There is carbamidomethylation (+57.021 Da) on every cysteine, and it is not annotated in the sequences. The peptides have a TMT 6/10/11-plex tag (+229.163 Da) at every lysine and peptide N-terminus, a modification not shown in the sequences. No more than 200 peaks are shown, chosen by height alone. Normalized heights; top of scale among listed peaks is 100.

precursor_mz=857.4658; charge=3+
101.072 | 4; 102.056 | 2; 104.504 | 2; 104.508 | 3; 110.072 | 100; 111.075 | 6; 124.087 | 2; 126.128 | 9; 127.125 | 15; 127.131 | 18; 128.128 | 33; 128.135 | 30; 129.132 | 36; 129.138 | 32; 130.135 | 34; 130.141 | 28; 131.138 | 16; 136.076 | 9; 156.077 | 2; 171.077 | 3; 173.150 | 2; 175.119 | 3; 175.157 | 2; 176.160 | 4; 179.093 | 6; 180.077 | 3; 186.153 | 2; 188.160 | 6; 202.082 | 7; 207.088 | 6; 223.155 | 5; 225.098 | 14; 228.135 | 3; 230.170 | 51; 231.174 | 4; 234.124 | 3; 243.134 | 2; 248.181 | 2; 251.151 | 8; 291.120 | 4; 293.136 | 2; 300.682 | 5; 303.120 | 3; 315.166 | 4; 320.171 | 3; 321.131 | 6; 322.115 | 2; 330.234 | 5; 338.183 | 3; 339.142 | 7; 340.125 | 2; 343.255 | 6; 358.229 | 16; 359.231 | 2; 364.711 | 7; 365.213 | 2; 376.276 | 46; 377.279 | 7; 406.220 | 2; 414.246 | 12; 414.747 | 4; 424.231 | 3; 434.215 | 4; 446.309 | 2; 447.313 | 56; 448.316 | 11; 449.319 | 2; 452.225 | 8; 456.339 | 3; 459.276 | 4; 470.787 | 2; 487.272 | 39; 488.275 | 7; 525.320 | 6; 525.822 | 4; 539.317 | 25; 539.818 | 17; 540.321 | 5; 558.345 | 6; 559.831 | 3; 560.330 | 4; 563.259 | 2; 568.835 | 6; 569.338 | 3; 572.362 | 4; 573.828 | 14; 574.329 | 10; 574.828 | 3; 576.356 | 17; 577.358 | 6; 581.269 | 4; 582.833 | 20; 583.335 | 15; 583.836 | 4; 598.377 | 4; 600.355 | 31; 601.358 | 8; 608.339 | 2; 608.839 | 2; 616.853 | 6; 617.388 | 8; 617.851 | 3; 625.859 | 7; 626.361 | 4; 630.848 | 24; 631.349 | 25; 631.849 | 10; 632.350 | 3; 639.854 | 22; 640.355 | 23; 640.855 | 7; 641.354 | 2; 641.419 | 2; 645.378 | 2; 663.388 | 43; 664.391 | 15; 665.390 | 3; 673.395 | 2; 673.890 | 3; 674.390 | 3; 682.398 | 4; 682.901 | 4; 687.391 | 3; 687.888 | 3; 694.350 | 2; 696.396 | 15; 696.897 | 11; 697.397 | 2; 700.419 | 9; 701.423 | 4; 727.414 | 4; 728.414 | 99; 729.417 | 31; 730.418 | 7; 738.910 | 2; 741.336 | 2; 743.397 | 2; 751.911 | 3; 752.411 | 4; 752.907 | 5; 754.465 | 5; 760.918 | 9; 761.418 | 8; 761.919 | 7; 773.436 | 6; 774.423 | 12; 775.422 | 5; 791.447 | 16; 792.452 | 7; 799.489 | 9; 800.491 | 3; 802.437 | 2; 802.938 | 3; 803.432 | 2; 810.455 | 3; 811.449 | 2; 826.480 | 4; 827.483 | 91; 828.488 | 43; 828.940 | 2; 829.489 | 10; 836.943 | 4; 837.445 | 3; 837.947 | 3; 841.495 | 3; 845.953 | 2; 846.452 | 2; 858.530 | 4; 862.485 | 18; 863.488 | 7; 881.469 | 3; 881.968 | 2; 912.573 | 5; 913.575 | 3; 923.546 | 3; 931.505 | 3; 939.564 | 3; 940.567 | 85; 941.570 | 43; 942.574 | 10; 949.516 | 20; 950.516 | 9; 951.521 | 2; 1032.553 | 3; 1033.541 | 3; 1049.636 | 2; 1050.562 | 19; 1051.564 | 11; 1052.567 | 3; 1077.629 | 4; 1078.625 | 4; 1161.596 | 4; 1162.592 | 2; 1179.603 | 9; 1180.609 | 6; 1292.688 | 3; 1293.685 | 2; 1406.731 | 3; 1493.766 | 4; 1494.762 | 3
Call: QELQVLHSNLETSAQSEAK
Est. probability: 99%
Mass error: +0.1 ppm
Matched intensity: 88%
Cleavages seen: 18 of 18
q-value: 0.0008
From protein: Huntingtin-interacting protein 1 (Hip1, Q8VD75)
Protein positions: 539-557
Neutral mass: 2569.376 Da
Order taken from the database: none
Identified fragments:
mz,ion
101.072,imm Q
102.056,imm E
110.072,imm H
111.075,imm H iso1
126.128,reporter
127.125,reporter
127.131,reporter
128.128,reporter
128.135,reporter
129.132,reporter
129.138,reporter
130.135,reporter
130.141,reporter
131.138,reporter
202.082,internal SN
207.088,internal HS-H2O
223.155,internal LH-CO
225.098,internal HS
228.135,internal QV
230.170,intact tag
231.174,intact tag iso1
243.134,internal EL
251.151,internal LH
315.166,internal SNL
320.171,internal LHS-H2O
321.131,internal HSN-H2O
330.234,a1
338.183,internal LHS
339.142,internal HSN
358.229,b1
359.231,b1 iso1
376.276,y1
377.279,y1 iso1
447.313,y2
448.316,y2 iso1
449.319,y2 iso2
452.225,internal LHSN
459.276,a2
487.272,b2
488.275,b2 iso1
539.317,b7^2
539.818,b7^2 iso1
540.321,b7^2 iso2
558.345,y3-H2O
572.362,a3
573.828,b8-H2O^2
574.329,b8-H2O^2 iso1
574.828,b8-H2O^2 iso2
576.356,y3
577.358,y3 iso1
582.833,b8^2
583.335,b8^2 iso1
583.836,b8^2 iso2
600.355,b3
601.358,b3 iso1
630.848,b9-H2O^2
631.349,b9-H2O^2 iso1
631.849,b9-H2O^2 iso2
632.350,b9-H2O^2 iso3
639.854,b9^2
640.355,b9^2 iso1
640.855,b9^2 iso2
641.354,b9^2 iso3
645.378,y4-H2O
663.388,y4
664.391,y4 iso1
665.390,y4 iso2
687.391,b10-H2O^2
687.888,b10-NH3^2
696.396,b10^2
696.897,b10^2 iso1
697.397,b10^2 iso2
700.419,a4
701.423,a4 iso1
728.414,b4
729.417,b4 iso1
730.418,b4 iso2
751.911,b11-H2O^2
752.411,b11-NH3^2
752.907,b11-NH3^2 iso1
760.918,b11^2
761.418,b11^2 iso1
761.919,b11^2 iso2
773.436,y5-H2O
774.423,y5-NH3
775.422,y5-NH3 iso1
791.447,y5
792.452,y5 iso1
799.489,a5
800.491,a5 iso1
802.437,b12-H2O^2
802.938,b12-H2O^2 iso1
803.432,b12-H2O^2 iso2
810.455,b5-NH3
827.483,b5
828.488,b5 iso1
829.489,b5 iso2
845.953,b13-H2O^2
846.452,b13-H2O^2 iso1
862.485,y6
863.488,y6 iso1
881.469,b14-H2O^2
881.968,b14-H2O^2 iso1
912.573,a6
913.575,a6 iso1
923.546,b6-NH3
931.505,y7-H2O
940.567,b6
941.570,b6 iso1
942.574,b6 iso2
949.516,y7
950.516,y7 iso1
951.521,y7 iso2
1032.553,y8-H2O
1033.541,y8-NH3
1049.636,a7
1050.562,y8
1051.564,y8 iso1
1052.567,y8 iso2
1077.629,b7
1078.625,b7 iso1
1161.596,y9-H2O
1162.592,y9-H2O iso1
1179.603,y9
1180.609,y9 iso1
1292.688,y10
1293.685,y10 iso1
1406.731,y11
1493.766,y12
1494.762,y12 iso1

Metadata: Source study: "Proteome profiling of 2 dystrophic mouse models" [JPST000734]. This sample is of Mus musculus origin. Digested with trypsin. Instrument: Q Exactive (fragmentation by HCD).